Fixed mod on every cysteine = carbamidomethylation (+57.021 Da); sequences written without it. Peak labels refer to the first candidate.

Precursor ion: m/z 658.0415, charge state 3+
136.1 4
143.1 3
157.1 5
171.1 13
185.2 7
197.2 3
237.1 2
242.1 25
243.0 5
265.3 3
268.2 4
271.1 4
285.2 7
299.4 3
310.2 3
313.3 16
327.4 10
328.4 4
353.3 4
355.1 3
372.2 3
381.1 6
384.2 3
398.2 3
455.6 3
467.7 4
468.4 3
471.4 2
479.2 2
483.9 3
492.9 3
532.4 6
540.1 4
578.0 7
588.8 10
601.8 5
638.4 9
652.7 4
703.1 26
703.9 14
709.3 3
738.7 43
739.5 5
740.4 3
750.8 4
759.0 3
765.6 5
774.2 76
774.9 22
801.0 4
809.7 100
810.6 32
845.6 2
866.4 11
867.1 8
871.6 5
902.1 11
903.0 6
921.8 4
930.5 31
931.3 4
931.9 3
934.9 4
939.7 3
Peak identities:
* 532.4 = y_9++
* 638.4 = y_11++
* 703.1 = y_12++
* 738.7 = y_13++
* 774.2 = y_14++
* 809.7 = y_15++
* 866.4 = y_16++
* 930.5 = y_18++
* 171.1 = b_2
* 242.1 = b_3
* 157.1 = y_1-H2O
* 143.1 = a_2
* 327.4 = a_4
* 588.8 = y_10++ or b_12++
Shortlist:
* LGALAAAEVIEHIGARPQR (very high, 99%)
Modified residues: none; Elemental formula: C86H146N28O25; Calculated monoisotopic mass: 1971.1014 Da; Error: +0.6 ppm; Share of listed intensity explained: 58%; Backbone bonds with an ion: 9 of 18; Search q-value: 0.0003; Protein's organism: Methylorubrum extorquens

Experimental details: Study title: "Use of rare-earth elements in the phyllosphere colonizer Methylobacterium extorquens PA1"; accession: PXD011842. The sample analysed here came from Methylorubrum extorquens PA1. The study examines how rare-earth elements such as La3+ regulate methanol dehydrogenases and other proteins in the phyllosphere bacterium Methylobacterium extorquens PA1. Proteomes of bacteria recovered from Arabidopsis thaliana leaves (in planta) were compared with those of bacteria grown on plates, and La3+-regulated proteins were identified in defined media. Proteolytic enzyme: trypsin. Instrument: Orbitrap Fusion; fragmentation: HCD. Fragment masses are of low resolution, good to about 0.5 m/z.